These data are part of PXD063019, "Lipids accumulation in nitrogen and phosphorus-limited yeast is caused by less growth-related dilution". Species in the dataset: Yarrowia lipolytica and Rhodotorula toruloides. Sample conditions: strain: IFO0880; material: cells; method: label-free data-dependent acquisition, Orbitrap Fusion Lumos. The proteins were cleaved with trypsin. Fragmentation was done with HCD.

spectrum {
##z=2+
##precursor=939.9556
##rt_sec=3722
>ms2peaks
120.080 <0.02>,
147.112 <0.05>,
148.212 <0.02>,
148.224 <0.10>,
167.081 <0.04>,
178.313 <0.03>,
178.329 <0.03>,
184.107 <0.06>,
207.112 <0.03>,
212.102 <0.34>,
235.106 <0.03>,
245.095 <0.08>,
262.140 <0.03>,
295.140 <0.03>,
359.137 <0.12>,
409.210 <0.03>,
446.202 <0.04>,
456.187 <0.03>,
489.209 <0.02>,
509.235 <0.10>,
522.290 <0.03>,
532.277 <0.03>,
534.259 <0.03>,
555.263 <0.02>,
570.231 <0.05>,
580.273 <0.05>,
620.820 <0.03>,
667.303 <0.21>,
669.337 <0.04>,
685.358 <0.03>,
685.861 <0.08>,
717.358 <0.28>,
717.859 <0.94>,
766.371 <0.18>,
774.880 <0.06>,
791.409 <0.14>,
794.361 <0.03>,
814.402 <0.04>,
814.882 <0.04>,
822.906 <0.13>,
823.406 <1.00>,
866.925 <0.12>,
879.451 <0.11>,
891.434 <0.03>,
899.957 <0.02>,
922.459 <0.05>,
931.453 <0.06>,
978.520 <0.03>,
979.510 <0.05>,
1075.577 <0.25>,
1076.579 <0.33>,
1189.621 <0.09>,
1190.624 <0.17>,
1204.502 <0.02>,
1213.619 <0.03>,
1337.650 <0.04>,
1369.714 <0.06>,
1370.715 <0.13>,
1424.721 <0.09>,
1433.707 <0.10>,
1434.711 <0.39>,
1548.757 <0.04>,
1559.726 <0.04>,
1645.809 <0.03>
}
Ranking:
#1 FSPNPM[+15.9949]NPVIVSAGW[+3.9949]DK, probability 85%
#2 something unlisted, probability 15%
Modifications: oxidation on M6 and oxidation to kynurenine on W15; Formula: C84H127N21O26S; Error: -0.8 ppm; Backbone bonds with an ion: 12 of 16; Residues the ladder does not order: F1-S2, P3-N4, P5-M6, G14-W15
Marked peaks: y1 +K = 147.112, y2 +D = 262.140, y4 +GW[+3.9949] = 509.235, y5 +A = 580.273, y6 +S = 667.303, y7 +V = 766.371, y8 +I = 879.451, y9 +V = 978.520, y10 +P = 1075.577, y11 +N = 1189.621, y13 +PM[+15.9949] = 1433.707, y13++ = 717.358, y15++ +PN = 822.906, b2 +FS = 235.106, b4 +PN = 446.202, y13-CH4SO = 1369.714, y13-CH4SO++ = 685.358, a2 = 207.112, internal-NPM[+15.9949] = 359.137, internal-PNPM[+15.9949] = 456.187, internal-PNPM[+15.9949]N = 570.231, immonium F = 120.080, y10 isotope = 1076.579